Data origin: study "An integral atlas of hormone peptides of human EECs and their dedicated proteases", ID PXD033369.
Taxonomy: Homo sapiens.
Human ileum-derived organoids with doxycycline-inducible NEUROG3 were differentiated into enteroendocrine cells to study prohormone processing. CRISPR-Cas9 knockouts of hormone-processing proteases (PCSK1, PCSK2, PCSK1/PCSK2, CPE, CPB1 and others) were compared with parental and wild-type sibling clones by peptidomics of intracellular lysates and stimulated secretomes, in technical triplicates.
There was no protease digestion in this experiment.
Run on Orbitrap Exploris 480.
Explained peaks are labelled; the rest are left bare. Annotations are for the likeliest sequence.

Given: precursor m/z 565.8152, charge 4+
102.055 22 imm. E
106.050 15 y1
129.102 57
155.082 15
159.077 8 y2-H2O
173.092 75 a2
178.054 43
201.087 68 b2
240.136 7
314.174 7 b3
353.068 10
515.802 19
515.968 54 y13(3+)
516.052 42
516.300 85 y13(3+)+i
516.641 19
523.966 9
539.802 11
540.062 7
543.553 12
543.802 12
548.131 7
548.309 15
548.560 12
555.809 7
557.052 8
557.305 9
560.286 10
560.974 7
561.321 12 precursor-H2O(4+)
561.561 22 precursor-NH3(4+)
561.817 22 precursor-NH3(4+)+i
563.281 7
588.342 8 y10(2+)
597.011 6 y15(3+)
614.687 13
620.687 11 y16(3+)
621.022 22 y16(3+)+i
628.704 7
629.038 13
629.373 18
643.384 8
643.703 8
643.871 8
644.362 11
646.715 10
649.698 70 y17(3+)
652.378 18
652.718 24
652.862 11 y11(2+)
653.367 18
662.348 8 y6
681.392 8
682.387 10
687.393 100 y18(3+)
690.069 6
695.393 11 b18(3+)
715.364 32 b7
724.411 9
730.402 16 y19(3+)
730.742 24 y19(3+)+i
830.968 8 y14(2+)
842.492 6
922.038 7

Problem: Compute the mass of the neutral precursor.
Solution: With 1.00728 as the proton mass, (m/z − 1.00728) × 4 = 2259.232 Da.

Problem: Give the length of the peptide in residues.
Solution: 20 residues.

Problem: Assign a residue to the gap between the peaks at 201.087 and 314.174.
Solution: Subtraction gives 113.087, which matches the residue mass of leucine or isoleucine (L/I) (113.084).

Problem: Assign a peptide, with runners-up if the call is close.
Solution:
* AELSAKDLKEKKEKVEEKAS | 0.99

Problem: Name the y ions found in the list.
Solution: y1, y6, y10, y11, y13, y14, y15, y16, y17, y18 and y19.

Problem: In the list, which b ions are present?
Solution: b2, b3, b7 and b18.